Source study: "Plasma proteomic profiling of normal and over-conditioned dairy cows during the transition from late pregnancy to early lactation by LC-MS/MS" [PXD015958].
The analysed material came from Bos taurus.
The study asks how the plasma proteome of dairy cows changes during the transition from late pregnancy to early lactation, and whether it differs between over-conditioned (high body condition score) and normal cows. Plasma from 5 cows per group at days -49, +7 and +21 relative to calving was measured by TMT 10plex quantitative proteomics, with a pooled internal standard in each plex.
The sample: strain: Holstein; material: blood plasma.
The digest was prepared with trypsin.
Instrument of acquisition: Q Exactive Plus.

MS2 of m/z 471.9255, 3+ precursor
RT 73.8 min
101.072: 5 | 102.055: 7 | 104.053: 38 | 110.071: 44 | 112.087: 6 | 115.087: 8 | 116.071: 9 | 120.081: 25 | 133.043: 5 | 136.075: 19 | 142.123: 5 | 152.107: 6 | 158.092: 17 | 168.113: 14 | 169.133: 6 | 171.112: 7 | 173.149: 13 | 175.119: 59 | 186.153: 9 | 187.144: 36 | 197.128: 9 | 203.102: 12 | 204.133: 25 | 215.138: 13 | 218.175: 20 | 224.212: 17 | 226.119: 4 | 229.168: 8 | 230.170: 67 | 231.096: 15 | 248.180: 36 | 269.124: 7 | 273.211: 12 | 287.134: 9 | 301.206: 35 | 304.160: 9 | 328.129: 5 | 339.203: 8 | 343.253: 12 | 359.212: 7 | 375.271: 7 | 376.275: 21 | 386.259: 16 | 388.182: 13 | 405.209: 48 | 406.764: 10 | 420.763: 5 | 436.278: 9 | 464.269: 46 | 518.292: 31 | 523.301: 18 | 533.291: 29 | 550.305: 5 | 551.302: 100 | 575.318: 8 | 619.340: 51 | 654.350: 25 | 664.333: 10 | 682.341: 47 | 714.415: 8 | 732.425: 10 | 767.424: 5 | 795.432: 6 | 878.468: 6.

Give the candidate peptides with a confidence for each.
- (tmt)-AYSMLTITER [firm, 99%]

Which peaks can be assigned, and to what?
175.119 = y1, 304.160 = y2, 405.209 = y3, 518.292 = y4, 619.340 = y5, 732.425 = y6, 301.206 = b1, 464.269 = b2, 551.302 = b3, 682.341 = b4, 795.432 = b5, 158.092 = y1-NH3, 287.134 = y2-NH3, 388.182 = y3-NH3, 714.415 = y6-H2O, 533.291 = b3-H2O, 664.333 = b4-H2O, 878.468 = b6-H2O, 273.211 = a1, 436.278 = a2, 523.301 = a3, 654.350 = a4, 187.144 = internal LT-CO, 197.128 = internal LT-H2O, 203.102 = internal TE-CO, 215.138 = internal LT, 231.096 = internal TE, 102.055 = Imm-E, 104.053 = Imm-M, 112.087 = Imm-R-NH3, 136.075 = Imm-Y, 230.170 = intact tag

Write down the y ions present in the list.
y1, y2, y3, y4, y5 and y6.

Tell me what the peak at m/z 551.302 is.
The peak at m/z 551.302 belongs to b3, i.e. the first 3 residues (AYS), charge 1+.